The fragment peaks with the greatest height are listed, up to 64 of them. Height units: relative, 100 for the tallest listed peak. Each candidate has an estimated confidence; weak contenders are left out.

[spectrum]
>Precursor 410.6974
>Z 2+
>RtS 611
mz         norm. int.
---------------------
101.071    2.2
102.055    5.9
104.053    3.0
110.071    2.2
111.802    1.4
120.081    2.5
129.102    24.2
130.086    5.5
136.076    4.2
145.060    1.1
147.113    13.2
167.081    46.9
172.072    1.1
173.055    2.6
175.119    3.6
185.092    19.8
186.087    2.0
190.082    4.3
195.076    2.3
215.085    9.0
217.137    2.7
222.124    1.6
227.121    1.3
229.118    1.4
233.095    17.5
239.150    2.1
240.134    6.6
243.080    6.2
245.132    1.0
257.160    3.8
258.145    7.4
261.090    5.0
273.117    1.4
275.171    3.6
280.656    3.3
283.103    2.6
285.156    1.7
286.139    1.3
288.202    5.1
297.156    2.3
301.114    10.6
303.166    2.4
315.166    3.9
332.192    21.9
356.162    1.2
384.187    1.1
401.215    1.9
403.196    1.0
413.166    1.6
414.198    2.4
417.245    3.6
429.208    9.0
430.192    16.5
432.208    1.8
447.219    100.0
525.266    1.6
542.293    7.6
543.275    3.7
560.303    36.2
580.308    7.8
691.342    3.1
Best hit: MELDGQK - 0.45; MEIDGQK - 0.45; EMLDGQK - 0.10
Neutral mass: 819.380 Da
Explained peaks for the leading candidate:
- y1, 147.113
- y2, 275.171
- y3, 332.192
- y4, 447.219
- y5, 560.303
- y5^2, 280.656
- b2, 261.090
- y1-H2O, 129.102
- y1-NH3, 130.086
- y2-H2O, 257.160
- y2-NH3, 258.145
- y3-NH3, 315.166
- y4-H2O, 429.208
- y4-NH3, 430.192
- y5-H2O, 542.293
- y5-NH3, 543.275
- b2-H2O, 243.080
- b3-H2O, 356.162
- a2, 233.095
- int DG-CO, 145.060
- int DG, 173.055
- int GQ, 186.087
- int LD, 229.118
- int LDG, 286.139
- int DGQ, 301.114
- int LDGQ, 414.198
- imm(Q), 101.071
- imm(E), 102.055
- imm(M), 104.053

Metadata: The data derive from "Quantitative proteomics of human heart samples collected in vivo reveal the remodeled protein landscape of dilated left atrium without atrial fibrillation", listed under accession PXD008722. Material from Homo sapiens was analysed. Experimental condition: material: right atrium biopsy; clinical group: mitral valve regurgitation; fraction: 5. Peptides were produced with trypsin as the protease. MS/MS on Q Exactive, fragmentation by HCD.